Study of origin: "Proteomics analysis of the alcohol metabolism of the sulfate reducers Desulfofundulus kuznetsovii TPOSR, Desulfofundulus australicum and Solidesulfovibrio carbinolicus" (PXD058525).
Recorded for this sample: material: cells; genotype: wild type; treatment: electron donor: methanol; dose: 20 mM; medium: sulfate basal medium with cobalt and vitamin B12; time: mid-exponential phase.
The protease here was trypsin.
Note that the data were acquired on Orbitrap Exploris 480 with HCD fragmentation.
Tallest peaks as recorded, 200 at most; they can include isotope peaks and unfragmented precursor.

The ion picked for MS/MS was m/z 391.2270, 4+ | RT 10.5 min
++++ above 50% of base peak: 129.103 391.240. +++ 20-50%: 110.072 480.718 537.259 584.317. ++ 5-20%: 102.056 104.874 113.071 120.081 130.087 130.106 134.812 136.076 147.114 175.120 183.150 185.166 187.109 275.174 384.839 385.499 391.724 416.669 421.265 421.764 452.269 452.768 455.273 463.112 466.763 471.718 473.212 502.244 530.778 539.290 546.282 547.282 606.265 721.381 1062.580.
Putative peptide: RINAEHPIEKVGAK
Match confidence: 90%
Next best: -
Mods: none | Molecular formula: C68H116N22O20 | Calculated mass: 1560.8736 Da | Backbone bonds with an ion: 5 of 13 | From protein: Ketol-acid reductoisomerase (NADP(+)) (ilvC, A0A4P6I1G9) | Position in protein: 306-319 | Observed mass: 1560.879 Da | Residues whose order the peaks leave open: R1-A4, P7-V11, G12-A13
Fragment ions: 102.056 immonium E; 110.072 immonium H; 129.103 y(1)-H2O; 130.087 y(1)-NH3; 130.106 y(1)-H2O iso1; 147.114 y(1); 275.174 y(3); 421.265 y(8)^2+; 421.764 y(8)^2+ iso1; 455.273 b(4); 584.317 b(5); 721.381 b(6)